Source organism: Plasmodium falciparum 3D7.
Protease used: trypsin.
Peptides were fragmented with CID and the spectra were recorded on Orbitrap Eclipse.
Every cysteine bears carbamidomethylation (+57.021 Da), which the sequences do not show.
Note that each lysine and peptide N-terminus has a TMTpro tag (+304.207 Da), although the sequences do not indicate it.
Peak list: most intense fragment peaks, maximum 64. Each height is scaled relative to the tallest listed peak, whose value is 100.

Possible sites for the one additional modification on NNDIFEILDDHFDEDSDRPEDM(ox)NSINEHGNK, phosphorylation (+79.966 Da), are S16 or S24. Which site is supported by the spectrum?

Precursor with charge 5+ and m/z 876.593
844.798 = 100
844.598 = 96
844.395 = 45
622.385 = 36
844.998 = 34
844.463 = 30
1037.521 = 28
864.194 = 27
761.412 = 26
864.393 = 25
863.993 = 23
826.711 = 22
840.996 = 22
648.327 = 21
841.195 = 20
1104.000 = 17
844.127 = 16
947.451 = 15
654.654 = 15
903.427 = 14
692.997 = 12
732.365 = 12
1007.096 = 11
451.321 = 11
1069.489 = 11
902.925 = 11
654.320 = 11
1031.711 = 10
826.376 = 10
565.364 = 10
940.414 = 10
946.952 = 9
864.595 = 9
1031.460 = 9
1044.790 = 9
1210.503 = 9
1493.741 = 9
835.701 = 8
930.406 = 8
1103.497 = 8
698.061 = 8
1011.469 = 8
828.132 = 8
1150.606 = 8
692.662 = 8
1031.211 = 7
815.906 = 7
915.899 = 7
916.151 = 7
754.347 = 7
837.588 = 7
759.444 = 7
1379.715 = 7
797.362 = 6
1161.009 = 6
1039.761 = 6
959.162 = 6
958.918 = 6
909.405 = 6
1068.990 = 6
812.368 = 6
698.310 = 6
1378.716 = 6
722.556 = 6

The observation of y14^3 at 654.320, y10^2 at 732.365 and y13^2 at 902.925 is consistent with S16 and inconsistent with S24. The answer is S16, corresponding to NNDIFEILDDHFDEDS(ph)DRPEDM(ox)NSINEHGNK.

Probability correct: 98%
Identified fragments:
451.32	y1
565.36	y2
622.39	y3
759.44	y4
732.37	y10^2
902.93	y13^2
654.32	y14^3
692.66	y15^3
648.33	b3
761.41	b4
1037.52	b6
1150.61	b7
1378.72	b9
1493.74	b10
815.91	b11^2
946.95	b13^2
1011.47	b14^2
1068.99	b15^2
1103.50	b16-H3PO4^2
1161.01	b17-H3PO4^2
654.65	y14^3 13C
693.00	y15^3 13C
903.43	y13^2 13C
947.45	b13^2 13C
1069.49	b15^2 13C
1104.00	b16-H3PO4^2 13C
1379.72	b9 13C